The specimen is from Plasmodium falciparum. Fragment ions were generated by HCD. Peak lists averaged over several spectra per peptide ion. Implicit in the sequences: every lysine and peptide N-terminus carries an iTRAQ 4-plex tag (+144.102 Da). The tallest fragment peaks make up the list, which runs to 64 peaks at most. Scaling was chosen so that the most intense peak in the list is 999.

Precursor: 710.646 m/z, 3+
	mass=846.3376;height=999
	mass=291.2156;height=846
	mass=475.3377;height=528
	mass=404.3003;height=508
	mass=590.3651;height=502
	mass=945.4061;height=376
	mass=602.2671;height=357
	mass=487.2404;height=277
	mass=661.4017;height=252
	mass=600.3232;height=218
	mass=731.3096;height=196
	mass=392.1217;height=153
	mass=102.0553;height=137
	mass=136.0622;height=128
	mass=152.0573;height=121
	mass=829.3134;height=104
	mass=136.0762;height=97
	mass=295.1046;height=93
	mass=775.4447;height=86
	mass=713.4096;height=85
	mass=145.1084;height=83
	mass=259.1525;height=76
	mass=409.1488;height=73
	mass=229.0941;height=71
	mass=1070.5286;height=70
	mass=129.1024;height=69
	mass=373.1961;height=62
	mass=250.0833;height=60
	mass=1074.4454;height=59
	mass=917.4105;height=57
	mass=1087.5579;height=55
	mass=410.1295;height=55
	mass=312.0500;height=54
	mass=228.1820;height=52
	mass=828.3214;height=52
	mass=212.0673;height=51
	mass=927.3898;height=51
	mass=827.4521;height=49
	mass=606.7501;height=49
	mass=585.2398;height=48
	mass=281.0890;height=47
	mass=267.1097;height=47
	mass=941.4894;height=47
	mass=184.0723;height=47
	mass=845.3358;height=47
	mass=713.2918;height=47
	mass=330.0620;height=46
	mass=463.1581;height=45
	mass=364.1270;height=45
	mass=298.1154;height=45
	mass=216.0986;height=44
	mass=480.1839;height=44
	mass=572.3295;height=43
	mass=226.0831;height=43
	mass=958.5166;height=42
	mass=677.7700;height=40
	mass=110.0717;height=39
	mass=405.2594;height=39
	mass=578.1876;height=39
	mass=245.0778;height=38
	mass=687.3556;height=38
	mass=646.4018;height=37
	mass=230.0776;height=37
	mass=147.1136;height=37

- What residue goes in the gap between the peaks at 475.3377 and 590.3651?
  A residue mass of 115.0269, that of aspartate (D), matches the observed gap of 115.0274.

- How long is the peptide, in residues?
  16 residues in total.

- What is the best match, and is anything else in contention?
  NNNDEDVES[+79.9663]NNADALK
Confidence: confident

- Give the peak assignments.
  846.3376 b6+; 291.2156 y1+; 475.3377 y3+; 404.3003 y2+; 590.3651 y4+; 945.4061 b7+; 602.2671 b4+; 487.2404 b3+; 661.4017 y5+; 731.3096 b5+; 102.0553 imm E; 829.3134 b6-NH3+; 775.4447 y6+; 145.1084 whole tag; 259.1525 b1+; 229.0941 int NN; 373.1961 b2+; 1074.4454 b8+; 917.4105 a7+; 1087.5579 y9-H3PO4+; 828.3214 b6-H2O+; 927.3898 b7-H2O+; 585.2398 b4-NH3+; 958.5166 y8-H3PO4+; 245.0778 int DE; 230.0776 int ND